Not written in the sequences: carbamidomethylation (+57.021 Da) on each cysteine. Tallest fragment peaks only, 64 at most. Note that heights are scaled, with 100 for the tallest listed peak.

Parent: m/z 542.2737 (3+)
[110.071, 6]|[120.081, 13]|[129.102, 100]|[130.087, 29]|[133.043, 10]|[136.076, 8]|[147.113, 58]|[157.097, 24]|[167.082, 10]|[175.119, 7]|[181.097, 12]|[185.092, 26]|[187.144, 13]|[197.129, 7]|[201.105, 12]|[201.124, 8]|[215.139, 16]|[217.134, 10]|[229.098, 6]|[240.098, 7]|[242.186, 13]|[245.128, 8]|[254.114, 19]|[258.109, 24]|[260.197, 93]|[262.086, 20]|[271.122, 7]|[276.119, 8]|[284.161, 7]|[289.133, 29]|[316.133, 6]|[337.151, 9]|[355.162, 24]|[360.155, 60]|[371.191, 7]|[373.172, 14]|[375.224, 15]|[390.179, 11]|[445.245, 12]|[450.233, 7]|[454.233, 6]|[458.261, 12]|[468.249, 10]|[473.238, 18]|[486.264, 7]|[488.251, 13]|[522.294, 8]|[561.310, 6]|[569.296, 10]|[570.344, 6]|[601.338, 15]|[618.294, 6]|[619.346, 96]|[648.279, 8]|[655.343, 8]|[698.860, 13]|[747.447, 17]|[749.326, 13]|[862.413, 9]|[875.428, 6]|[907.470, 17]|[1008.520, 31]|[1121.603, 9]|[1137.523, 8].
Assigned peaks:
147.113	y1 +K
260.197	y2 +L
375.224	y3 +D
522.294	y4 +F
619.346	y5 +P
747.447	y6 +K
907.470	y7 +C
1008.520	y8 +T
1121.603	y9 +L
561.310	y9++
655.343	y11++ +ST
698.860	y12++ +S
229.098	b2 +MP
316.133	b3 +S
129.102	y1-H2O
130.087	y1-NH3
242.186	y2-H2O
601.338	y5-H2O
201.105	a2
157.097	int. PS-CO
167.082	int. PS-H2O
185.092	int. PS
187.144	int. TL-CO
197.129	int. TL-H2O
215.139	int. TL
217.134	int. PF-CO
245.128	int. PF
258.109	int. SST-H2O
262.086	int. TC
276.119	int. SST
289.133	int. CK
360.155	int. PFD
373.172	int. PSST
390.179	int. TCK
473.238	int. PFDL
488.251	int. KPFD
120.081	F immonium
133.043	C(cam) immonium
Suggested sequence: MPSSTLTCKPFDLK
Confidence in the match: high
Lower-ranked matches: none
Mass error: -0.5 ppm
Explained intensity: 79%
Cleavages seen: 11 of 13
Precursor neutral mass: 1623.799 Da

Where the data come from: Experimental condition: run type: standard. Fragmented by HCD. The sample consists of synthetic peptides.